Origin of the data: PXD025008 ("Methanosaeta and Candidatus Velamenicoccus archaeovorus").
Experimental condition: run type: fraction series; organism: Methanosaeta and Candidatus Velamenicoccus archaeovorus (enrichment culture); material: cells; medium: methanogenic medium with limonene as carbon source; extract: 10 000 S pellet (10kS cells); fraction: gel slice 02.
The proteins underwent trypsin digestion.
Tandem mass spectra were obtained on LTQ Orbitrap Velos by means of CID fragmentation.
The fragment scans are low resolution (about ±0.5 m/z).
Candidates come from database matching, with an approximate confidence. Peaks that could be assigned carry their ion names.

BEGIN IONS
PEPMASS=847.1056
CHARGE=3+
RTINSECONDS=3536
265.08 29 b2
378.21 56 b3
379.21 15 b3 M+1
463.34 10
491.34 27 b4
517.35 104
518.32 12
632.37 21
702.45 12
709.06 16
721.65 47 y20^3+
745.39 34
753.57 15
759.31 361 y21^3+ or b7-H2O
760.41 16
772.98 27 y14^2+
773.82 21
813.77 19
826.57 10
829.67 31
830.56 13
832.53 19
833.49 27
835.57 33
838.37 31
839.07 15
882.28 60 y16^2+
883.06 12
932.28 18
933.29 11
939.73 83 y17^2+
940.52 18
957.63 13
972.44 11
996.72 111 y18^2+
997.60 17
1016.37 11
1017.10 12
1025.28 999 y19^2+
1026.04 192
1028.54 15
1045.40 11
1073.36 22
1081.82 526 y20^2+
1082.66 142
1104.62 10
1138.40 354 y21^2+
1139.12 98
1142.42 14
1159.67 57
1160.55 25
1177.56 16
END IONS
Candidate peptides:
  TYLIGNDAFQESDVTGITRPITK | probable
Modified residues: none | Calculated monoisotopic mass: 2538.2966 Da | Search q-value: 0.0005 | Stretches of unproven order: T1-Y2, A8-F9, Q10-K23